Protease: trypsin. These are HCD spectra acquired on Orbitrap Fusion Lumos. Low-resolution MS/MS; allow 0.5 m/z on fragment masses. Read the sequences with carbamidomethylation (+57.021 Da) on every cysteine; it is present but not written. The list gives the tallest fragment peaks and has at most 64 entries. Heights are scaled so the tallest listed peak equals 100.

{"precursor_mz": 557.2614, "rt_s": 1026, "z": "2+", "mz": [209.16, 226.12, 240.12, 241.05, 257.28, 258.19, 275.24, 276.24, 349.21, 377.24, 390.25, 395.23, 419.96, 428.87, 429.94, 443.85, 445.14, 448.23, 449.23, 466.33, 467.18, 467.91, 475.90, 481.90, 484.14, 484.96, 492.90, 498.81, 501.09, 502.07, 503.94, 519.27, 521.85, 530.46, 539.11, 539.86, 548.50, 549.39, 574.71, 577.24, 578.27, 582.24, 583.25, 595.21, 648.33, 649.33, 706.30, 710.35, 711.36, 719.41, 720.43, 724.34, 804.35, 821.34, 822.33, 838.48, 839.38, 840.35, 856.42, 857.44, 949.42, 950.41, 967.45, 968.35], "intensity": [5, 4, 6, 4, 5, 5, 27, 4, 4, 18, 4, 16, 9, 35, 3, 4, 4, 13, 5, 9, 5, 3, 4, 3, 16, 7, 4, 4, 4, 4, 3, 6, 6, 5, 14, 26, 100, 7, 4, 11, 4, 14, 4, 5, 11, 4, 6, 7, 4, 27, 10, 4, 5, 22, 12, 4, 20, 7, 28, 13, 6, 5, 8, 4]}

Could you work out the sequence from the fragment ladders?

Precursor: m/z 557.2614; charge: 2+; neutral mass: 1112.508 Da.

y ladder as read from the C-terminus, with water plus a proton (19.018) as the base:
y2 275.24: +256.22 = perhaps K/Q + K/Q
y3 390.25: +115.01 = D
y4 519.27: +129.02 = E
y5 648.33: +129.06 = E
y6 719.41: +71.08 = A
y7 856.42: +137.01 = H
Last y ion to MH+: 257.10 = possibly A + W, or C(+57.02) + P, or E + K/Q, or R + T (order not shown)

b fragments, read from the N-terminus, starting with one proton (1.007):
b 395.23: +394.22 = residues left unassigned
b 466.33: +71.10 = A
b 595.21: +128.88 = E
b 724.34: +129.13 = E
b 839.38: +115.04 = D
Interval from the last b ion to the full peptide (MH+ less H2O): 256.12 = perhaps K/Q + K/Q

These steps get as far as [gap 257.10]HAEED[gap 256.22], leaving the gaps open.

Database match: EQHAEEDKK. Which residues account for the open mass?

257.10: EQ, 257.101 by calculation
256.22: KK, 256.190 by calculation
Calculated mass 1112.510 Da; observed 1112.508 Da.

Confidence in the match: 99%
Assignments: b2-18 240.12 | y2-18 257.28 | y2 275.24 | b3-18 377.24 | y3 390.25 | b3 395.23 | y7^2 428.87 | b4-18 448.23 | b4 466.33 | y4 519.27 | precursor-18^2 548.50 | b5-18 577.24 | b5 595.21 | y5 648.33 | y5 iso1 649.33 | b6-18 706.30 | y6 719.41 | y6 iso1 720.43 | b6 724.34 | b7-18 821.34 | y7-18 838.48 | b7 839.38 | b7 iso1 840.35 | y7 856.42 | y7 iso1 857.44 | b8-18 949.42